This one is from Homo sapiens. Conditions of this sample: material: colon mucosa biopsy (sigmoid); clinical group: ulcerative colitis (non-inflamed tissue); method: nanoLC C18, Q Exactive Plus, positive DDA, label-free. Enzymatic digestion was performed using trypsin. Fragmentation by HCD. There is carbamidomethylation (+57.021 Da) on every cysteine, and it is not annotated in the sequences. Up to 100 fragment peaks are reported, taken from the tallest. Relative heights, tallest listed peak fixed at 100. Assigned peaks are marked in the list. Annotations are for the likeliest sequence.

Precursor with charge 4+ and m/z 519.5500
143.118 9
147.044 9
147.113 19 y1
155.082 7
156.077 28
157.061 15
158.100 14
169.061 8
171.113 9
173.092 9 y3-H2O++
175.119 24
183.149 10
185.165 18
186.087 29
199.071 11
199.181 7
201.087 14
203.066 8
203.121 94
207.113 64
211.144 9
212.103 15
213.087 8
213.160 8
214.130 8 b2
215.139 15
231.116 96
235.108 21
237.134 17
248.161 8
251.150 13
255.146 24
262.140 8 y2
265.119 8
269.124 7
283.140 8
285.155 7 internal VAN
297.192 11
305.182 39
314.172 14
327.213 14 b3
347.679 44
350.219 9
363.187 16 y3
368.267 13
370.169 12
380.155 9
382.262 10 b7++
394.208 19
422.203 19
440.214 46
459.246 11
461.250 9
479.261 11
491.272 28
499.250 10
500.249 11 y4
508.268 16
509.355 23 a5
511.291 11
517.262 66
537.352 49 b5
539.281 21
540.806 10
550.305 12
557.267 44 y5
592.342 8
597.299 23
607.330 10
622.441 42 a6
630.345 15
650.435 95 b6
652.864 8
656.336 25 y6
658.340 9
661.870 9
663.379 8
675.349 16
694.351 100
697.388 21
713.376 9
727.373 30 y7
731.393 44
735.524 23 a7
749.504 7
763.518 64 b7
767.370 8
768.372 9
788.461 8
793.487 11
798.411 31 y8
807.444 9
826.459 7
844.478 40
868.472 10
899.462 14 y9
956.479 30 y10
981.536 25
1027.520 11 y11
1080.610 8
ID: GRLPLLLVANAGTAAVGHTDK via the M+1 peak
Posterior probability: 80%
Alternative assignments: GRLPLLLVAN[+0.9840]AGTAAVGHTDK (confidence 5%)
Deamidation and a 13C precursor both add about 1 Da.